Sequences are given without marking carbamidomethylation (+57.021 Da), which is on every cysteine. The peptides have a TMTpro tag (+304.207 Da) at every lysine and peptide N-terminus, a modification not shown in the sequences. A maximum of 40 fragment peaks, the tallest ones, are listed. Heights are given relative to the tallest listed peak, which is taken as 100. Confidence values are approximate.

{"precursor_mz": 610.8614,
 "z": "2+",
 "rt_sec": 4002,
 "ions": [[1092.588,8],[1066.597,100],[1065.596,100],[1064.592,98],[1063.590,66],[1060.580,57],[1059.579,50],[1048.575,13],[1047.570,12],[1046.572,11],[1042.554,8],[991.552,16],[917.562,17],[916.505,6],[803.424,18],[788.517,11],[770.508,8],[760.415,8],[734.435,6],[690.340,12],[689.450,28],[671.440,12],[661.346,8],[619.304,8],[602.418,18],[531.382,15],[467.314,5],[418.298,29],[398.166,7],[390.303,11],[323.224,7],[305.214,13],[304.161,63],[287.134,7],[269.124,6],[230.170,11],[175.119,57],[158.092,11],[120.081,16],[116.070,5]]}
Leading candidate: LLASVEER, 0.99
Molecular formula: C47[13C]7H94N12[15N]2O17; Error: -1.2 ppm; Explained intensity: 35%; Source protein: EMILIN-1 (EMILIN1, Q9Y6C2); Location: 329-336; Observed mass: 1219.708 Da
Explained peaks:
mz,ion
304.161,y2
175.119,y1
418.298,b1
689.450,b4
602.418,b3
803.424,y7
917.562,b6
531.382,b2
305.214,whole tag
690.340,y6
671.440,b4-H2O
788.517,b5
158.092,y1-NH3
390.303,a1
770.508,b5-H2O
619.304,y5
287.134,y2-NH3

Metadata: The sample is from Homo sapiens. Digest: trypsin. Setup: Orbitrap Exploris 480, HCD.